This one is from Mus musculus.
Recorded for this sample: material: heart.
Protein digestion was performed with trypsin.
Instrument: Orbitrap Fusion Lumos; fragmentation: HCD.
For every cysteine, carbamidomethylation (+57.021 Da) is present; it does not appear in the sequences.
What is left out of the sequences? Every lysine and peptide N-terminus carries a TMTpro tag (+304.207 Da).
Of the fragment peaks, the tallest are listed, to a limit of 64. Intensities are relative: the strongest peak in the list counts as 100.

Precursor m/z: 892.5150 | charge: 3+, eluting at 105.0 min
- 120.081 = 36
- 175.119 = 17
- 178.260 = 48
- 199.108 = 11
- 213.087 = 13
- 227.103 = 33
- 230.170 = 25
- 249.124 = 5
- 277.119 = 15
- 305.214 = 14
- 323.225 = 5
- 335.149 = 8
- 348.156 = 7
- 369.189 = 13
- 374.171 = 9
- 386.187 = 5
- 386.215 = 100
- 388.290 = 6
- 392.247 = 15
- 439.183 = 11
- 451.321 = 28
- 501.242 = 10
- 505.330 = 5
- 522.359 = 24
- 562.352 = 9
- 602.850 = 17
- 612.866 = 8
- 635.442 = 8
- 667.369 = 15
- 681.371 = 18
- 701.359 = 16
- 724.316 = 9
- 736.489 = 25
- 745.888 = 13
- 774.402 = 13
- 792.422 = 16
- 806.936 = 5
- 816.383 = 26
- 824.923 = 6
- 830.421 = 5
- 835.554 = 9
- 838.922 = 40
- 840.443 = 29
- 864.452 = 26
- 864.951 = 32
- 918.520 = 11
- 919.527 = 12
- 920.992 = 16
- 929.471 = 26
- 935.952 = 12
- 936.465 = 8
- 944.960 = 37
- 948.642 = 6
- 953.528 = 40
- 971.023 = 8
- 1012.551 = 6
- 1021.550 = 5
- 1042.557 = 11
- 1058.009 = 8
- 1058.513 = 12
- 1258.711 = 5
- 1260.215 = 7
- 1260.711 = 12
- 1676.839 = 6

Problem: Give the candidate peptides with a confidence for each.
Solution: SWVDKMQEDLVTLAK
How sure: 0.99

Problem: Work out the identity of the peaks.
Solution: 305.214 is intact tag; 392.247 is b1; 451.321 is y1; 505.330 is y2-17; 522.359 is y2; 612.866 is b5^2+; 635.442 is y3; 736.489 is y4; 792.422 is b4; 806.936 is b8^2+; 835.554 is y5; 864.452 is b9^2+; 864.951 is b9^2+ isotope; 920.992 is b10^2+; 948.642 is y6

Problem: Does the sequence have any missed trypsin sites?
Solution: The count is 1, after K5.

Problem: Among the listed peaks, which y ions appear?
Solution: y1, y2, y3, y4, y5 and y6.

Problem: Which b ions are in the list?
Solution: b1, b4, b5, b8, b9 and b10.